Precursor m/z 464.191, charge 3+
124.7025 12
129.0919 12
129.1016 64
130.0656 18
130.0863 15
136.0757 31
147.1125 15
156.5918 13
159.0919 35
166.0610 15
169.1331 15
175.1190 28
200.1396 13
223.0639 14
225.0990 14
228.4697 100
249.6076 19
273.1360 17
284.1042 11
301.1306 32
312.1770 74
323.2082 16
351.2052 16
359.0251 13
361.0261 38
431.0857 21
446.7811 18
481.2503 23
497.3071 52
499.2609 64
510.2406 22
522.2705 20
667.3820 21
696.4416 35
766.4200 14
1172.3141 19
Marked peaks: y1 +R (175.1190) | y2 +H (312.1770) | y2++ (156.5918) | b2 +YH (301.1306) | y4-CH4SO (510.2406) | a2 (273.1360) | imm. Y (136.0757) | imm. W (159.0919)
Top hit: YHSDWQM(+15.99)DHR, probability 0.90
Modified residues: oxidation on M7 | Formula: C59H79N19O19S | Monoisotopic mass: 1389.5520 Da | Share of listed intensity explained: 26% | Cleavages seen: 3 of 9 | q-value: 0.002 | From protein: Chromodomain-helicase-DNA-binding protein 1 (CHD1, O14646) | Position in protein: 1660-1669 | Organism: Homo sapiens | Order not shown by the fragments: Y1-H2, S3-D8

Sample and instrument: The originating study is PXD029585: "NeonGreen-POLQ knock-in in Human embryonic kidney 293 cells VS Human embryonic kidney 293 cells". Sample organism: Homo sapiens. Experimental condition: strain: HEK-293T; material: nuclear extract; extract: mNeonGreen-Trap immunoprecipitation. For digestion, trypsin was used. The spectra come from Orbitrap Exploris 480, and fragmentation was by HCD.